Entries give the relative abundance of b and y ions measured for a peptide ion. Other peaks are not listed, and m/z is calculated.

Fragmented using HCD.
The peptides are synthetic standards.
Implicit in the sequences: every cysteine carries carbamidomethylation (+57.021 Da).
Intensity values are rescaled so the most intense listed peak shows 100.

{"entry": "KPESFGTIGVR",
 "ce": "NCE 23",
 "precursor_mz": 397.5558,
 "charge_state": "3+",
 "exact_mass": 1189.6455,
 "peaks": [[175.119, 5, "y1"], [222.650, 10, "y4²⁺"], [226.155, 3, "b2"], [273.174, 2, "y5²⁺"], [274.187, 5, "y2"], [301.685, 1, "y6²⁺"], [323.663, 1, "b6²⁺"], [331.209, 100, "y3"], [355.198, 1, "b3"], [374.187, 4, "b7²⁺"], [418.735, 1, "y8²⁺"], [442.230, 5, "b4"], [444.293, 28, "y4"], [483.256, 1, "y9²⁺"], [545.341, 5, "y5"], [589.298, 7, "b5"], [602.362, 4, "y6"], [646.320, 16, "b6"], [747.367, 32, "b7"]]}

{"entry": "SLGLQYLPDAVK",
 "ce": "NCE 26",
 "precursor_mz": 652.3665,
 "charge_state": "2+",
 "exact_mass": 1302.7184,
 "peaks": [[147.113, 8, "y1"], [201.123, 31, "b2"], [246.181, 4, "y2"], [258.145, 66, "b3"], [317.218, 7, "y3"], [321.695, 1, "y6²⁺"], [371.229, 23, "b4"], [432.245, 2, "y4"], [467.256, 17, "y8²⁺"], [499.287, 11, "b5"], [523.798, 6, "y9²⁺"], [529.298, 74, "y5"], [552.308, 4, "y10²⁺"], [608.850, 4, "y11²⁺"], [642.382, 41, "y6"], [662.351, 7, "b6"], [775.435, 5, "b7"], [805.445, 100, "y7"], [933.504, 73, "y8"], [987.515, 1, "b9"], [1046.588, 7, "y9"], [1058.552, 1, "b10"], [1103.609, 54, "y10"], [1157.620, 1, "b11"]]}

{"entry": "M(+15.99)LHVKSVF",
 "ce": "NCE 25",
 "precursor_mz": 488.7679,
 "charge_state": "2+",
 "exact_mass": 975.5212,
 "peaks": [[166.086, 100, "y1"], [261.127, 14, "b2"], [265.155, 15, "y2"], [313.178, 5, "b5²⁺"], [356.694, 10, "b6²⁺"], [358.708, 40, "y6²⁺"], [398.186, 18, "b3"], [406.228, 76, "b7²⁺"], [415.250, 6, "y7²⁺"], [480.282, 24, "y4"], [497.254, 16, "b4"], [579.350, 15, "y5"], [625.349, 20, "b5"], [712.381, 19, "b6"], [716.409, 46, "y6"], [811.449, 34, "b7"]]}

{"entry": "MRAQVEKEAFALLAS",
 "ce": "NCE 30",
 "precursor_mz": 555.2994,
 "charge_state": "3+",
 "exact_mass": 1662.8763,
 "peaks": [[106.050, 19, "y1"], [177.087, 28, "y2"], [244.126, 1, "b4²⁺"], [288.149, 5, "b2"], [359.186, 2, "b3"], [422.229, 1, "b7²⁺"], [486.750, 5, "b8²⁺"], [487.245, 11, "b4"], [522.269, 10, "b9²⁺"], [586.313, 19, "b5"], [589.327, 1, "y11²⁺"], [595.803, 11, "b10²⁺"], [621.361, 1, "y6"], [631.322, 56, "b11²⁺"], [653.356, 2, "y12²⁺"], [687.864, 100, "b12²⁺"], [688.875, 20, "y13²⁺"], [715.356, 26, "b6"], [744.406, 18, "b13²⁺"], [779.924, 1, "b14²⁺"], [843.451, 8, "b7"], [972.493, 8, "b8"], [1043.530, 6, "b9"], [1190.599, 1, "b10"]]}